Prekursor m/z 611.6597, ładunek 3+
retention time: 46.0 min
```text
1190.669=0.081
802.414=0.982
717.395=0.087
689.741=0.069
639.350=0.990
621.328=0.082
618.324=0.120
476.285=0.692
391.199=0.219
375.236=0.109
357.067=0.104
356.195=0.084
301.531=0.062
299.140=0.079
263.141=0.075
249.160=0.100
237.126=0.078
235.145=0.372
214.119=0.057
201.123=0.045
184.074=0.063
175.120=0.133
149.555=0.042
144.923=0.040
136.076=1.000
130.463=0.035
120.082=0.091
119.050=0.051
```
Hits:
  YVQLNVGGSLYYTTVR | confident
Modified residues: none
Intensity explained: 84%
Bonds covered: 9 of 15
Precursor neutral mass: 1831.957 Da
Stretches of unproven order: Y1-V2, L4-N5, G7-L10, T14-V15
Assigned peaks: imm. Y at 136.08, y5 at 639.35, y6 at 802.41, y4 at 476.29, a2 at 235.15, b3 at 391.20, y1 at 175.12, b5 at 618.32, y3 at 375.24, b6 at 717.40, internal-QLN at 356.20, b2 at 263.14, internal-NV at 214.12, internal-SL at 201.12

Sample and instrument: Sample source (organism): Homo sapiens. The protease used was trypsin. The fragmentation method was HCD.